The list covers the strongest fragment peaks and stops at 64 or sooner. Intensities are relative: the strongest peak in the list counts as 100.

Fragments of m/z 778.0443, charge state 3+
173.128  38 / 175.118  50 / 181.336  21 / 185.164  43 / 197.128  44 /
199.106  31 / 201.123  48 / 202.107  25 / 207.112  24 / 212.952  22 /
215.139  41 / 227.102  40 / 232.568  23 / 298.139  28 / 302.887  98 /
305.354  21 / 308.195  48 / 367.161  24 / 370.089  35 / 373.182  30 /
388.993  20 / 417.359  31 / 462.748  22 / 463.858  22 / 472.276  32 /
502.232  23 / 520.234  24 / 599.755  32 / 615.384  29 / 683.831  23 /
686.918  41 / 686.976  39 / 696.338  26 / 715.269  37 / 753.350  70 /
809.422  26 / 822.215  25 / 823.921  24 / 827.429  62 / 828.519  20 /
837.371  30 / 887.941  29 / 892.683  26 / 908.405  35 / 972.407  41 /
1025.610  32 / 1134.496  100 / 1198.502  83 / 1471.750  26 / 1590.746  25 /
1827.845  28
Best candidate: SLAM(+15.99)TPPLPPLPEASVYDM(+15.99)DR
Match confidence: 90%
Could also be: -
Precursor error: -0.7 ppm
Matched intensity: 46%
Backbone bonds with an ion: 6 of 20
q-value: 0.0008
Protein match: Sorbin and SH3 domain containing 1 (Sorbs1, A0A5F8MPJ2)
Residues: 904-924
Organism: Mus musculus
Order not shown by the fragments: S1-L2, A3-L8, P9-L11, P12-E13, A14-V16, Y17-D20
Fragment matches:
a2 173.128
y1 175.118
b2 201.123
internal PEA 298.139
internal PPL 308.195
y3-CH4SO 373.182
b5-H2O 502.232
y10++ 599.755
internal PPLPPL 615.384
b7-H2O 696.338
y5 715.269
y13++ 753.350
b8-H2O 809.422
b8 827.429
y7-CH4SO 837.371
y8-CH4SO 908.405
y8 972.407
y10-CH4SO 1134.496
y10 1198.502

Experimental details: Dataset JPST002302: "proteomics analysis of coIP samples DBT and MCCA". Sample source (organism): Mus musculus. Experimental condition: genotype: wild type; treatment: anti-MCCA antibody pull-down. Digest: trypsin. The measurements used Q Exactive as the mass spectrometer and HCD for fragmentation.